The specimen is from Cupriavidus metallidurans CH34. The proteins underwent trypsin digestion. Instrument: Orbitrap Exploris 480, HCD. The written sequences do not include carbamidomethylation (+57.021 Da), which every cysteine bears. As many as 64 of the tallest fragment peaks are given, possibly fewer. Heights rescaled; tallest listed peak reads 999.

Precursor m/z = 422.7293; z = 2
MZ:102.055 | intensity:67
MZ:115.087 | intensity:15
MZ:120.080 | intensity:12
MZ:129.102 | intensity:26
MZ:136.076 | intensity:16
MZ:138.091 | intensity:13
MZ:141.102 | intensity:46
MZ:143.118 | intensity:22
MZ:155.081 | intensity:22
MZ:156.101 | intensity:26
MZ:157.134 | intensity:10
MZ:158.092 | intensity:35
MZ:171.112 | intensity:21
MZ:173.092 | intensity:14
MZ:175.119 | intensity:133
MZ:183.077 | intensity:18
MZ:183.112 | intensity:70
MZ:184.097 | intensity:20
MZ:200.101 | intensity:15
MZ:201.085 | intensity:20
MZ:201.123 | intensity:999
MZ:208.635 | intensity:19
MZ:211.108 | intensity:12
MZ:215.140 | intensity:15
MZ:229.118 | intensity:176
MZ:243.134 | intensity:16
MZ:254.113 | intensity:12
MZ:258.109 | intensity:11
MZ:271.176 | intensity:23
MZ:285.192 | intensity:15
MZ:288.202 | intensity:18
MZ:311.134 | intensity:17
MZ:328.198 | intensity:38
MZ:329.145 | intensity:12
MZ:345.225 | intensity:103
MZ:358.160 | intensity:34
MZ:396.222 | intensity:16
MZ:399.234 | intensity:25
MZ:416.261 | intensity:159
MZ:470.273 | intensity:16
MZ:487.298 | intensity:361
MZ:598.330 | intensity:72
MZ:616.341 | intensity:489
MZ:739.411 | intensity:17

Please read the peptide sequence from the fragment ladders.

For precursor m/z 422.7293 and charge 2+: neutral mass 843.444 Da.

The y ladder begins at 19.018 (water plus a proton) and is read from the C-terminus:
y1 175.119: +156.101 = R
y2 288.202: +113.083 = L/I
y3 345.225: +57.023 = G
y4 416.261: +71.036 = A
y5 487.298: +71.037 = A
y6 616.341: +129.043 = E
Subtract the last y ion from the whole peptide (MH+): 228.11 = a mass that would fit D + L/I, or E + V, or M + P

From the N-terminus, the b series, with one proton (1.007) as its origin:
b2 229.118: +228.111 = a mass that would fit D + L/I, or E + V, or M + P
b3 358.160: +129.042 = E

So far the sequence reads <228.111>EAAGLR, with masses in place of the unread parts. I and L are not distinguished.

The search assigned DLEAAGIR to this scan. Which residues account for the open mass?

228.111 = DL (calculated 228.111)
The whole peptide comes to 843.445 Da, against 843.444 measured.

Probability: 99%
Annotation: a2 = 201.123 | y6 = 616.341 | y5 = 487.298 | b2 = 229.118 | y4 = 416.261 | y1 = 175.119 | y3 = 345.225 | y6-H2O = 598.330 | imm. E = 102.055 | y3-NH3 = 328.198 | y1-NH3 = 158.092 | b3 = 358.160 | y4-NH3 = 399.234 | y2-NH3 = 271.176 | GI-CO internal = 143.118 | GI internal = 171.112 | EA internal = 201.085 | y4++ = 208.635 | EA-H2O internal = 183.077 | y2 = 288.202 | y5-NH3 = 470.273 | LE internal = 243.134 | LE-CO internal = 215.140 | AAG internal = 200.101 | EA-CO internal = 173.092 | EAAG internal = 329.145 | b2-H2O = 211.108